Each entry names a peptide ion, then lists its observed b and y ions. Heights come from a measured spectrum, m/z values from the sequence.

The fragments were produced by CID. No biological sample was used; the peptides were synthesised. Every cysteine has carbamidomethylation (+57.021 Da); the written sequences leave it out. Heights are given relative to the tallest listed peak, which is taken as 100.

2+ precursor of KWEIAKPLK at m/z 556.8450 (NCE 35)
315.182; 6 b(2) | 357.250; 33 y(3) | 427.250; 6 b(7)^2 | 444.224; 6 b(3) | 483.792; 6 b(8)^2 | 485.345; 8 y(4) | 492.797; 58 y(8)^2 | 628.345; 11 b(5)
669.466; 22 y(6) | 756.440; 19 b(6) | 798.508; 47 y(7) | 966.577; 28 b(8) | 984.588; 100 y(8)

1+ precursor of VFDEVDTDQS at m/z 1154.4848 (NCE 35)
362.171; 11 b(3) | 450.183; 4 y(4) | 491.214; 37 b(4) | 565.210; 26 y(5) | 590.282; 50 b(5) | 664.278; 15 y(6) | 705.309; 61 b(6) | 793.321; 7 y(7)
806.357; 61 b(7) | 908.348; 11 y(8) | 921.384; 100 b(8) | 1049.442; 43 b(9)

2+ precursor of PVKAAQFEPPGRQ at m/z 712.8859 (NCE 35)
325.223; 4 b(3) | 396.261; 6 b(4) | 457.252; 5 y(4) | 467.298; 5 b(5) | 554.305; 100 y(5) | 595.356; 11 b(6) | 614.825; 27 y(11)^2 | 639.851; 27 b(12)^2
664.359; 4 y(12)^2 | 683.347; 16 y(6) | 742.425; 12 b(7) | 830.416; 21 y(7) | 871.467; 70 b(8) | 958.474; 16 y(8) | 968.520; 4 b(9) | 1029.511; 20 y(9)
1065.573; 1 b(10) | 1100.548; 21 y(10) | 1228.643; 3 y(11) | 1278.695; 2 b(12)

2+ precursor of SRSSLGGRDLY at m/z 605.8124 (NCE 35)
182.081; 2 y(1) | 244.140; 4 b(2) | 295.165; 2 y(2) | 331.172; 1 b(3) | 401.220; 10 b(8)^2 | 410.192; 14 y(3) | 418.204; 2 b(4) | 458.733; 100 b(9)^2
484.246; 2 y(9)^2 | 515.275; 14 b(10)^2 | 531.289; 6 b(5) | 562.296; 2 y(10)^2 | 566.293; 1 y(4) | 588.310; 15 b(6) | 623.315; 3 y(5) | 645.331; 3 b(7)
680.336; 14 y(6) | 793.420; 5 y(7) | 880.452; 6 y(8) | 967.484; 17 y(9)

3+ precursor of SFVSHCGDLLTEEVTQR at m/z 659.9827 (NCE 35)
235.108; 5 b(2) | 303.178; 25 y(2) | 334.176; 2 b(3) | 381.193; 3 y(6)^2 | 388.163; 2 b(7)^2 | 404.225; 91 y(3) | 431.717; 35 y(7)^2 | 445.677; 2 b(8)^2
488.259; 19 y(8)^2 | 502.219; 19 b(9)^2 | 503.294; 62 y(4) | 544.801; 28 y(9)^2 | 558.267; 45 b(5) | 602.314; 1 y(10)^2 | 609.285; 56 b(11)^2 | 630.825; 1 y(11)^2
632.336; 73 y(5) | 673.806; 11 b(12)^2 | 710.840; 1 y(12)^2 | 718.298; 2 b(6) | 738.327; 79 b(13)^2 | 761.379; 52 y(6) | 775.319; 2 b(7) | 779.370; 33 y(13)^2
787.861; 100 b(14)^2 | 822.886; 3 y(14)^2 | 838.385; 49 b(15)^2 | 862.427; 76 y(7) | 872.420; 18 y(15)^2 | 890.346; 18 b(8) | 902.415; 36 b(16)^2 | 975.511; 7 y(8)
1003.430; 33 b(9) | 1116.514; 34 b(10) | 1217.562; 6 b(11) | 1346.604; 1 b(12)

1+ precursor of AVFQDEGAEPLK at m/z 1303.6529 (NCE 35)
446.240; 4 b(4) | 486.292; 15 y(4) | 557.329; 13 y(5) | 561.267; 8 b(5) | 614.351; 70 y(6) | 690.309; 11 b(6) | 743.393; 100 y(7) | 747.331; 6 b(7)
818.368; 29 b(8) | 858.420; 42 y(8) | 947.411; 75 b(9) | 986.479; 13 y(9) | 1044.463; 3 b(10) | 1133.547; 58 y(10) | 1157.547; 28 b(11) | 1232.616; 4 y(11)

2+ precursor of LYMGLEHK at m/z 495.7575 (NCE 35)
147.113; 1 y(1) | 277.155; 28 b(2) | 284.172; 4 y(2) | 357.684; 11 y(6)^2 | 408.195; 4 b(3) | 413.214; 4 y(3) | 422.705; 1 b(7)^2 | 439.215; 15 y(7)^2
465.217; 4 b(4) | 526.298; 3 y(4) | 578.301; 1 b(5) | 583.320; 36 y(5) | 707.343; 2 b(6) | 714.360; 100 y(6) | 844.402; 6 b(7) | 877.424; 9 y(7)